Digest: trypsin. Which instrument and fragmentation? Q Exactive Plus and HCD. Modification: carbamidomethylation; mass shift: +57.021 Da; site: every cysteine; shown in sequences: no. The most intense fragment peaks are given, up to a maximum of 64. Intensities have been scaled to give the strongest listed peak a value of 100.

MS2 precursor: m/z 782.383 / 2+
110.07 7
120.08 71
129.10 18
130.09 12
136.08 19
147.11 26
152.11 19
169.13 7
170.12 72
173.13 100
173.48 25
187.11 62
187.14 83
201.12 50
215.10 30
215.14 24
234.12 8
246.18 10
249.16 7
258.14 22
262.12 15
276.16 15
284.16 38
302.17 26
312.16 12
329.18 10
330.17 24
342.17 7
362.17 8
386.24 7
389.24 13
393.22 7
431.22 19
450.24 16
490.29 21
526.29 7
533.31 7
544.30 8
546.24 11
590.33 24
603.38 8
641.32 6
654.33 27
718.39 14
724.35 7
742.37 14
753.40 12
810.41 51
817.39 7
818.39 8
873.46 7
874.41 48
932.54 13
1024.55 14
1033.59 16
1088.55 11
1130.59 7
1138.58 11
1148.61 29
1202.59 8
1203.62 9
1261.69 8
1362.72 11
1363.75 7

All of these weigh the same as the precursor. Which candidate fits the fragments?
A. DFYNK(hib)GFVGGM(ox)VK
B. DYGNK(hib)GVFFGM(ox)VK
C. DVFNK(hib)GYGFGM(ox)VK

Pick C, DVFNK(hib)GYGFGM(ox)VK. b and y ion matches: 8 for A, 4 for B and 11 for C.

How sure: 0.90
Peak labels: y1 = 147.11, y2 = 246.18, y3 = 393.22, y4 = 450.24, y6 = 654.33, y7 = 817.39, y8 = 874.41, y9 = 1088.55, y10 = 1202.59, b2 = 215.10, b3 = 362.17, y1-H2O = 129.10, y1-NH3 = 130.09, y4-CH4SO = 386.24, y5-CH4SO = 533.31, y6-CH4SO = 590.33, y7-CH4SO = 753.40, y8-CH4SO = 810.41, y9-CH4SO = 1024.55, a2 = 187.11, int. GFG = 262.12, F immonium = 120.08, Y immonium = 136.08, y7 M+1 = 818.39